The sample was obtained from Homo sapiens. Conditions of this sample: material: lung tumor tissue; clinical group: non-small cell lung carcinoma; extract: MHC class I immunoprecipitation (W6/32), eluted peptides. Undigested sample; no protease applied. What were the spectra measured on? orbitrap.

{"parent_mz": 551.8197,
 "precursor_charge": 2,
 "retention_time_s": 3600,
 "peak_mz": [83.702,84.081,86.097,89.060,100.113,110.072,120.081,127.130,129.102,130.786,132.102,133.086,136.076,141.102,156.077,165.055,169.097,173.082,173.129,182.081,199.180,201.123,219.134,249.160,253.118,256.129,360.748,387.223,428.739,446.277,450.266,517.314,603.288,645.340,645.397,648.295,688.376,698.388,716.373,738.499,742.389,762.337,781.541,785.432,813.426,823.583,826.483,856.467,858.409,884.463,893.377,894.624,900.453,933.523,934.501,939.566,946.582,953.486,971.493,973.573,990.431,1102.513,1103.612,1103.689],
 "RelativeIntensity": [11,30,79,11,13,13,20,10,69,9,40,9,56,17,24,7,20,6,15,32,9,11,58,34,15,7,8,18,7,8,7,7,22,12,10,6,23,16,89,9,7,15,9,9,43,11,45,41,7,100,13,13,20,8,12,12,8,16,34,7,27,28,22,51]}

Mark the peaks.
84.081,immonium K-17
86.097,immonium L/I
120.081,immonium F
136.076,immonium Y
182.081,y1
249.160,a2
253.118,y2
446.277,AFKV internal
698.388,y6
826.483,y7
939.566,y8

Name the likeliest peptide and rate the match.
1) YLKAFKVAY, very strong, 99%
Looks chimeric with: APYRDLPASL, 2+, precursor 551.80. Ions: y1 132.102, b2 169.097, y2 219.134, y4 387.223, b5 603.288, b6 716.373, b7 813.426, b8 884.463, y8 934.501, b9 971.493